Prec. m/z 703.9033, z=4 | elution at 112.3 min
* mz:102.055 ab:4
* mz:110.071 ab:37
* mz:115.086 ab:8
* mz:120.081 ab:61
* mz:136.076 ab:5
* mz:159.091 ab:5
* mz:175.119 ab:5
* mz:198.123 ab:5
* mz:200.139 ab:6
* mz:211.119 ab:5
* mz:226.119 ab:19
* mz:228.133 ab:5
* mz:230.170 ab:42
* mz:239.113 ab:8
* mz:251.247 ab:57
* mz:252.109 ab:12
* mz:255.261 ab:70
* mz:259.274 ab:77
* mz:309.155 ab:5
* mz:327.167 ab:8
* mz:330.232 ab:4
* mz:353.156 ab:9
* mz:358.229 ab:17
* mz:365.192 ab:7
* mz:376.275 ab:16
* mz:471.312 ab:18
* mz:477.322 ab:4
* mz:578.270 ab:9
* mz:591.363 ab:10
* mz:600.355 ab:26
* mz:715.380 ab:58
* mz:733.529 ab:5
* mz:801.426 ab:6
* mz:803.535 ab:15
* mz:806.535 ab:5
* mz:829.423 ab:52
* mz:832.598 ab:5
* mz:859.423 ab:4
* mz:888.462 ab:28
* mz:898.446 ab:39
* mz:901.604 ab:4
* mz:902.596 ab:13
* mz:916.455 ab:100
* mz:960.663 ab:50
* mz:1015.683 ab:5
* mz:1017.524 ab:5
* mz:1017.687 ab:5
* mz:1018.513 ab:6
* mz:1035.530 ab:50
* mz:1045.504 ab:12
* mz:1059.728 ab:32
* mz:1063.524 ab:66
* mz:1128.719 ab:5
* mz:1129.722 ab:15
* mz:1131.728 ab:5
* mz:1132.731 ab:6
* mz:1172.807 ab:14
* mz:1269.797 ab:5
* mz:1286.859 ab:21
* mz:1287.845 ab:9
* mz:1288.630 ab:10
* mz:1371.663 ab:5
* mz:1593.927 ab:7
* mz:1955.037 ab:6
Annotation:
y1 +K[TMT6plex]	376.275
y2 +K[TMT6plex]	733.529
y3 +V	832.598
y5 +GA	960.663
y6 +V	1059.728
y7 +I	1172.807
y8 +N	1286.859
b1 +[TMT6plex]-Q	358.229
b2 +L	471.312
b3 +E	600.355
b4 +D	715.380
b5 +N	829.423
b6 +S	916.455
b7 +F	1063.524
b9 +PQ	1288.630
b6-H2O	898.446
b7-H2O	1045.504
b10-H2O	1371.663
a1	330.232
a5	801.426
a6	888.462
a7	1035.530
int PQ-CO	198.123
int NI-CO	200.139
int TH-CO	211.119
int PQ	226.119
int NI	228.133
int TH	239.113
int HN	252.109
int PQT-H2O	309.155
int PQT	327.167
int THN	353.156
int HNI	365.192
int PQTHN	578.270
imm E	102.055
imm H	110.071
imm F	120.081
tag ion	230.170
Candidate: [TMT6plex]-QLEDNSFPQTHNIVGAVK[TMT6plex]K[TMT6plex] (0.99)
Elemental formula: C117[13C]12H209N30[15N]3O36
Calculated mass: 2811.5852 Da
Mass error: -0.4 ppm
Share of listed intensity explained: 71%
Bond coverage: 15 of 18
Source protein: Pyruvate dehydrogenase E1 component subunit beta (MGAL_10B004524, A0A8B6FHZ6)
Organism: Mytilus galloprovincialis
Precursor neutral mass: 2811.584 Da
Order taken from the database: P8-Q9, T10-H11, G15-A16

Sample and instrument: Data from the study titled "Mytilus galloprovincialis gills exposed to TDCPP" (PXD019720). The sample was obtained from Mytilus galloprovincialis. The sample: run type: fraction series; material: gills; mixed conditions: control, solvent control (acetone) and TDCPP 10 µg/L at 7 and 28 days; extract: high pH reversed-phase peptide fraction; fraction: fraction 6. The protease here was trypsin. Tandem mass spectra were obtained on LTQ Orbitrap Elite.